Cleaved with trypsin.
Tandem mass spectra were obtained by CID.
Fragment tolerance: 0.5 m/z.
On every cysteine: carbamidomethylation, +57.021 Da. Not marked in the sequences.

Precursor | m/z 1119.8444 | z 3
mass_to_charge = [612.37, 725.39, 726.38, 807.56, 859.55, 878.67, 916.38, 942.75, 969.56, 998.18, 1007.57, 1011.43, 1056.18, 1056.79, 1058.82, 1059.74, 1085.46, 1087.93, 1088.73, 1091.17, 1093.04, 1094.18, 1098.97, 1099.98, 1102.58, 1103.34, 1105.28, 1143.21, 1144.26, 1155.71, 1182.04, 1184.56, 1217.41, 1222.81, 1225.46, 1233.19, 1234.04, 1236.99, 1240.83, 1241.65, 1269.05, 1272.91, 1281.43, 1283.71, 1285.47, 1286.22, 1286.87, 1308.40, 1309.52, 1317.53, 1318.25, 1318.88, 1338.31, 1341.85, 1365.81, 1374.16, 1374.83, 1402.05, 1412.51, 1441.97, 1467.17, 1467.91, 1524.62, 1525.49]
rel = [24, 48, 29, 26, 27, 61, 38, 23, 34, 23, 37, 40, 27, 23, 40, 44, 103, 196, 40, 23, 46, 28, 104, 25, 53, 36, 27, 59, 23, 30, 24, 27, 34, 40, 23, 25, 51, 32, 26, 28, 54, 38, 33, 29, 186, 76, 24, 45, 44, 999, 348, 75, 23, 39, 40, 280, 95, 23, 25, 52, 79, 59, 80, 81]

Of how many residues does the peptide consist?
Residue count: 29.

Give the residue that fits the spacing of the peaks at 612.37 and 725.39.
The spacing comes out at 113.02. That corresponds to leucine or isoleucine (L/I), residue mass 113.08.

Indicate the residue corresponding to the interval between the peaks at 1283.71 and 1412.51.
The two peaks differ by 128.80; this matches glutamate (E), residue mass 129.04.

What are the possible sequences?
{"YFDGELPAYQGPLHELDEEM(ox)EAM(ox)ALETVK": "confident"}

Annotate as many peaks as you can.
y23(2+) at 1317.53 | y19(2+) at 1087.93 | y27(2+) at 1524.62 | b19(2+) at 1102.58 | b6 at 725.39 | y9 at 1007.57 | b6 iso1 at 726.38 | y11 at 1283.71 | b11 at 1241.65 | b10 at 1184.56 | b15(2+) at 859.55 | y7 at 807.56 | y21(2+) at 1233.19 | y12 at 1412.51 | b5 at 612.37